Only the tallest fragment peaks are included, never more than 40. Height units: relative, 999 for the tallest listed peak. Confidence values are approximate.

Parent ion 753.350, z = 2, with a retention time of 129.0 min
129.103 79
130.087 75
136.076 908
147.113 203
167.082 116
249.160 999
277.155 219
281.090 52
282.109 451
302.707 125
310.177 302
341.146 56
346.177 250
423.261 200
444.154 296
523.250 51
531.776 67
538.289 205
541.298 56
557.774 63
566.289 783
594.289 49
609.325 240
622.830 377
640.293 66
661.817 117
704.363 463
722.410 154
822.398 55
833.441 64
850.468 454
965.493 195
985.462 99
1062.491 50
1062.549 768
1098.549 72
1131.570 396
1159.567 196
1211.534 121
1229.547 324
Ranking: {"YIS[Phospho]PDQLADLYK": "almost certain, 99%"}
Monoisotopic mass: 1504.6851 Da
Share of listed intensity explained: 86%
From protein: Alpha-enolase (ENO1, P06733)
Measured neutral mass: 1504.685 Da
Order not fixed by the main ion series: Y1-I2
Identified fragments:
129.103 79 y1-H2O
130.087 75 y1-NH3
136.076 908 Y immonium
147.113 203 y1
167.082 116 ?
249.160 999 a2
277.155 219 b2
281.090 52 internal IS[Phospho]
282.109 451 ?
302.707 125 ?
310.177 302 y2
341.146 56 internal PDQ
346.177 250 b3-H3PO4
423.261 200 y3
444.154 296 b3
523.250 51 ?
531.776 67 y9++
538.289 205 y4
541.298 56 ?
557.774 63 ?
566.289 783 y10-H3PO4++
594.289 49 ?
609.325 240 y5
622.830 377 y11-H3PO4++
640.293 66 internal PDQLAD
661.817 117 ?
704.363 463 prec-H3PO4++
722.410 154 y6
822.398 55 ?
833.441 64 y7-NH3
850.468 454 y7
965.493 195 y8
985.462 99 b9-H3PO4
1062.491 50 ?
1062.549 768 y9
1098.549 72 b10-H3PO4
1131.570 396 y10-H3PO4
1159.567 196 ?
1211.534 121 y10-H2O
1229.547 324 y10

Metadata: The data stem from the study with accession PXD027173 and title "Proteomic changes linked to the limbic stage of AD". The sample comes from Homo sapiens. Sample conditions: material: brain tissue, hippocampal formation; clinical group: Alzheimer's disease (Braak stage III-IV); extract: Fe(III)-IMAC phosphopeptide enrichment. The digestion used trypsin. The instrument in this experiment was Q Exactive HF; ions were fragmented by HCD.